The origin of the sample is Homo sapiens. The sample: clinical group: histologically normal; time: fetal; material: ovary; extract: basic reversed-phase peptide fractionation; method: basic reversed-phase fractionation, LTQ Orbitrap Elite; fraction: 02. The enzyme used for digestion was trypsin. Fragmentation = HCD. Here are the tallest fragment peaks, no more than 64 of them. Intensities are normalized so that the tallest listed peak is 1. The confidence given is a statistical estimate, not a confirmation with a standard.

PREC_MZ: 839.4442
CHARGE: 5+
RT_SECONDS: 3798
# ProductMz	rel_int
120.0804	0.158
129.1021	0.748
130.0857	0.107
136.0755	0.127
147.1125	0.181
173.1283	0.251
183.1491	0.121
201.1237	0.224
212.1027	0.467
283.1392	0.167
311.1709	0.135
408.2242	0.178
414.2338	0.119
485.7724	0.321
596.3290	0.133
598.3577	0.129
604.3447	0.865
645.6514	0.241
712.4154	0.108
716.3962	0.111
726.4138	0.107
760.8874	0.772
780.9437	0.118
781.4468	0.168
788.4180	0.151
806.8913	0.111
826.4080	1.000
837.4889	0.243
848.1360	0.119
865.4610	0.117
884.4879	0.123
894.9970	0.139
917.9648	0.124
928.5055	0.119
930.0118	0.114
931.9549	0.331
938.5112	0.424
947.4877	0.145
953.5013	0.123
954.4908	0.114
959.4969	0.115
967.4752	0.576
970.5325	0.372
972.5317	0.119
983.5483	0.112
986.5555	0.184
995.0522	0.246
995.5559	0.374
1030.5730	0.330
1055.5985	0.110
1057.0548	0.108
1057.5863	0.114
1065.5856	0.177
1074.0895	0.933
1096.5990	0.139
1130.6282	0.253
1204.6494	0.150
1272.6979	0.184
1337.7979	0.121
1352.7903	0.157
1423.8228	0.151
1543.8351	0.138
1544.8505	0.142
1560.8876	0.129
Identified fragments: y1 147.1125, y3 408.2242, y5 604.3447, y11 1352.7903, y12 1423.8228, y12^2+ 712.4154, y13 1560.8876, y13^2+ 780.9437, y14^2+ 837.4889, y15^2+ 894.9970, y16^2+ 938.5112, y17^2+ 995.0522, y18^2+ 1030.5730, y19^2+ 1074.0895, y19^3+ 716.3962, y20^2+ 1130.6282, y23^3+ 848.1360, b4 414.2338, b6 598.3577, b9 884.4879, b10 983.5483, b12^2+ 596.3290, b15^2+ 760.8874, b16^2+ 826.4080, b18^2+ 931.9549, b19^2+ 967.4752, y1-18 129.1021, y1-17 130.0857, y13-17 1543.8351, y16-17^2+ 930.0118, y17-17^2+ 986.5555, y19-17^2+ 1065.5856, b13-18 1272.6979, internal LS-28 173.1283, internal LS 201.1237, internal PN 212.1027, internal PNA 283.1392, internal PVN 311.1709, F immonium 120.0804, y13^2+ M+1 781.4468, y17^2+ M+1 995.5559, y13-17 M+1 1544.8505
Putative IDs: {"KVADALTNAVAHVDDMPNALSALSDLHAHKLRVDPVNFK": 0.99}
Formula: C184H298N54O56S
Calculated mass: 4192.1851 Da
Precursor mass error: -0.1 ppm
Cleavages seen: 21 of 38
Source protein: Hemoglobin subunit alpha (HBA1, P69905)
Organism: Homo sapiens
Neutral mass: 4192.185 Da